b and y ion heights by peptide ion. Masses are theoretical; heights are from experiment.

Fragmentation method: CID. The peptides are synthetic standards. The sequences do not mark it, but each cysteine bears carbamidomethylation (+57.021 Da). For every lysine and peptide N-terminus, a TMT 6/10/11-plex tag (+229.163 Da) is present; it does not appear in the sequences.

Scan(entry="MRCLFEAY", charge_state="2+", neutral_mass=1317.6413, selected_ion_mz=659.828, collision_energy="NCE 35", peaks=[(253.118, 30, "y2+"), (361.211, 10, "b1+"), (382.161, 40, "y3+"), (395.717, 40, "b4++"), (469.251, 120, "b5++"), (517.312, 20, "b2+"), (529.229, 10, "y4+"), (533.772, 999, "b6++"), (569.291, 519, "b7++"), (642.313, 20, "y5+"), (790.427, 20, "b4+"), (937.495, 60, "b5+"), (958.445, 20, "y7+"), (1066.537, 90, "b6+"), (1137.575, 40, "b7+")])

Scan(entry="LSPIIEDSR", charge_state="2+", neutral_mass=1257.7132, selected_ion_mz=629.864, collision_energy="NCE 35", peaks=[(262.151, 689, "y2+"), (343.254, 30, "b1+"), (377.178, 80, "y3+"), (430.286, 220, "b2+"), (458.740, 50, "y8++"), (506.221, 20, "y4+"), (527.339, 40, "b3+"), (619.305, 40, "y5+"), (640.423, 110, "b4+"), (732.389, 10, "y6+"), (753.507, 100, "b5+"), (829.441, 230, "y7+"), (882.550, 150, "b6+"), (916.473, 20, "y8+"), (997.577, 999, "b7+"), (1084.609, 60, "b8+")])

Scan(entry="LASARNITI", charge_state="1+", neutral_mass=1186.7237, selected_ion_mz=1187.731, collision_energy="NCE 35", peaks=[(343.254, 143, "b1+"), (414.291, 339, "b2+"), (501.323, 392, "b3+"), (572.361, 428, "b4+"), (616.378, 89, "y5+"), (687.415, 214, "y6+"), (728.462, 999, "b5+"), (774.447, 178, "y7+"), (842.505, 606, "b6+"), (845.484, 232, "y8+"), (955.589, 428, "b7+"), (1056.636, 874, "b8+")])

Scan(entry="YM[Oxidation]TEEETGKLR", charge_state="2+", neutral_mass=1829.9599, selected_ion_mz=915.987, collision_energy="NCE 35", peaks=[(288.203, 37, "y2+"), (393.234, 312, "b1+"), (466.790, 37, "y6++"), (531.311, 75, "y7++"), (540.269, 125, "b2+"), (595.833, 62, "y8++"), (641.317, 62, "b3+"), (645.461, 87, "y3+"), (646.356, 75, "y9++"), (702.482, 275, "y4+"), (719.874, 25, "y10++"), (770.359, 325, "b4+"), (772.389, 87, "b9++"), (803.530, 999, "y5+"), (828.931, 237, "b10++"), (899.402, 375, "b5+"), (932.573, 500, "y6+"), (1028.444, 487, "b6+"), (1061.615, 599, "y7+"), (1129.492, 50, "b7+"), (1186.514, 25, "b8+"), (1190.658, 200, "y8+"), (1291.706, 312, "y9+"), (1438.741, 212, "y10+"), (1543.771, 75, "b9+"), (1656.855, 300, "b10+")])

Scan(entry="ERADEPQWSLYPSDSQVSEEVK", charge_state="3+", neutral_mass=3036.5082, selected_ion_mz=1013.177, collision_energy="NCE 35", peaks=[(351.193, 30, "b4++"), (359.213, 30, "b1+"), (376.276, 120, "y1+"), (415.714, 50, "b5++"), (464.240, 10, "b6++"), (475.344, 100, "y2+"), (515.314, 40, "b2+"), (528.270, 40, "b7++"), (586.351, 40, "b3+"), (604.387, 120, "y3+"), (621.309, 70, "b8++"), (664.825, 390, "b9++"), (668.843, 20, "y10++"), (701.378, 360, "b4+"), (717.370, 200, "y11++"), (721.367, 430, "b10++"), (733.429, 80, "y4+"), (798.901, 160, "y12++"), (802.899, 999, "b11++"), (820.461, 370, "y5+"), (830.421, 170, "b5+"), (851.425, 30, "b12++"), (894.941, 40, "b13++"), (898.959, 30, "y14++"), (919.530, 230, "y6+"), (927.473, 20, "b6+"), (952.455, 809, "b14++"), (991.999, 160, "y15++"), (995.971, 110, "b15++"), (1047.588, 50, "y7+"), (1055.532, 80, "b7+"), (1056.028, 20, "y16++"), (1060.000, 130, "b16++"), (1104.555, 80, "y17++"), (1109.534, 240, "b17++"), (1134.620, 430, "y8+"), (1153.050, 70, "b18++"), (1169.076, 80, "y18++"), (1217.572, 50, "b19++"), (1226.589, 20, "y19++"), (1241.611, 80, "b8+"), (1249.647, 30, "y9+"), (1262.108, 20, "y20++"), (1282.093, 100, "b20++"), (1328.643, 50, "b9+"), (1331.627, 90, "b21++"), (1336.679, 80, "y10+"), (1340.159, 60, "y21++"), (1433.732, 799, "y11+"), (1441.727, 250, "b10+"), (1596.795, 90, "y12+"), (1604.791, 200, "b11+"), (1709.880, 30, "y13+"), (1796.911, 40, "y14+")])

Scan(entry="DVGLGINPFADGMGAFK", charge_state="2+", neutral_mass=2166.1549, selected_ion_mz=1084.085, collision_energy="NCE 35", peaks=[(345.197, 91, "b1+"), (376.276, 212, "y1+"), (444.266, 121, "b2+"), (501.287, 121, "b3+"), (523.344, 121, "y2+"), (586.802, 121, "y9++"), (594.381, 61, "y3+"), (614.371, 182, "b4+"), (651.403, 121, "y4+"), (671.393, 303, "b5+"), (782.443, 61, "y5+"), (784.477, 303, "b6+"), (839.465, 999, "y6+"), (862.456, 61, "y15++"), (898.520, 636, "b7+"), (911.990, 61, "y16++"), (954.492, 182, "y7+"), (995.572, 121, "b8+"), (1025.529, 515, "y8+"), (1142.641, 121, "b9+"), (1172.597, 61, "y9+"), (1213.678, 121, "b10+"), (1269.650, 454, "y10+"), (1328.705, 605, "b11+"), (1383.693, 242, "y11+"), (1385.726, 91, "b12+"), (1496.777, 30, "y12+"), (1516.767, 30, "b13+"), (1553.798, 91, "y13+"), (1644.825, 30, "b15+"), (1723.904, 61, "y15+"), (1791.894, 61, "b16+"), (1822.972, 30, "y16+")])

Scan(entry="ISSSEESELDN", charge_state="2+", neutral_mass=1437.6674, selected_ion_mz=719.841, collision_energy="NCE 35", peaks=[(248.088, 590, "y2+"), (343.254, 182, "b1+"), (361.172, 318, "y3+"), (490.214, 136, "y4+"), (517.318, 136, "b3+"), (577.246, 409, "y5+"), (604.350, 409, "b4+"), (733.393, 363, "b5+"), (862.436, 636, "b6+"), (922.364, 227, "y8+"), (949.468, 363, "b7+"), (1078.510, 999, "b8+"), (1096.428, 136, "y10+"), (1191.594, 681, "b9+"), (1306.621, 318, "b10+")])

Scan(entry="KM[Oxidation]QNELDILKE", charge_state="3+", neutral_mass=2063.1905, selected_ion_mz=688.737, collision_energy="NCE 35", peaks=[(505.318, 10, "y2+"), (553.307, 10, "b5++"), (609.849, 10, "b6++"), (618.402, 70, "y3+"), (667.363, 999, "b7++"), (723.905, 20, "b8++"), (731.486, 40, "y4+"), (780.447, 10, "b9++"), (846.513, 20, "y5+"), (959.597, 10, "y6+")])

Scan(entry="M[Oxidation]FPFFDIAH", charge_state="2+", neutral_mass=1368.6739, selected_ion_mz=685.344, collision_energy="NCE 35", peaks=[(227.114, 150, "y2+"), (340.198, 140, "y3+"), (377.206, 50, "b1+"), (455.225, 50, "y4+"), (524.274, 130, "b2+"), (602.293, 60, "y5+"), (621.327, 30, "b3+"), (749.362, 20, "y6+"), (768.395, 150, "b4+"), (846.414, 60, "y7+"), (915.464, 100, "b5+"), (993.483, 40, "y8+"), (1030.491, 619, "b6+"), (1143.575, 390, "b7+"), (1214.612, 999, "b8+")])

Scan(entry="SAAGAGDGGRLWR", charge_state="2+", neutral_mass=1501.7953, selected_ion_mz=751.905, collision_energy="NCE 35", peaks=[(317.202, 80, "b1+"), (361.198, 40, "y2+"), (372.717, 30, "y6++"), (388.239, 120, "b2+"), (458.741, 10, "y8++"), (459.276, 150, "b3+"), (474.282, 80, "y3+"), (515.267, 50, "b10++"), (516.298, 110, "b4+"), (558.289, 50, "y11++"), (571.809, 30, "b11++"), (587.335, 150, "b5+"), (593.807, 80, "y12++"), (630.383, 20, "y4+"), (644.357, 120, "b6+"), (664.849, 400, "b12++"), (687.405, 380, "y5+"), (744.426, 909, "y6+"), (759.383, 999, "b7+"), (816.405, 20, "b8+"), (859.453, 20, "y7+"), (873.426, 20, "b9+"), (916.475, 20, "y8+"), (987.512, 40, "y9+"), (1029.527, 80, "b10+"), (1044.533, 40, "y10+"), (1115.570, 30, "y11+"), (1142.612, 20, "b11+"), (1186.608, 30, "y12+"), (1328.691, 220, "b12+")])

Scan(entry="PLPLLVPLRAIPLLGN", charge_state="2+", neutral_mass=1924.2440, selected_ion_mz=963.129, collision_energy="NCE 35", peaks=[(303.166, 10, "y3+"), (327.223, 20, "b1+"), (427.266, 30, "y8++"), (440.307, 729, "b2+"), (483.808, 20, "y9++"), (513.303, 140, "y5+"), (537.360, 30, "b3+"), (614.921, 240, "b9++"), (626.387, 30, "y6+"), (638.411, 10, "y12++"), (650.444, 320, "b4+"), (706.981, 500, "b11++"), (755.508, 130, "b12++"), (763.528, 609, "b5+"), (800.021, 80, "y15++"), (812.050, 460, "b13++"), (853.525, 30, "y8+"), (862.596, 789, "b6+"), (868.592, 999, "b14++"), (897.103, 529, "b15++"), (1063.662, 569, "y10+"), (1072.733, 30, "b8+"), (1162.731, 250, "y11+"), (1228.834, 10, "b9+"), (1275.815, 110, "y12+"), (1299.871, 30, "b10+"), (1388.899, 50, "y13+"), (1412.955, 789, "b11+"), (1485.952, 979, "y14+"), (1599.036, 40, "y15+"), (1623.092, 10, "b13+")])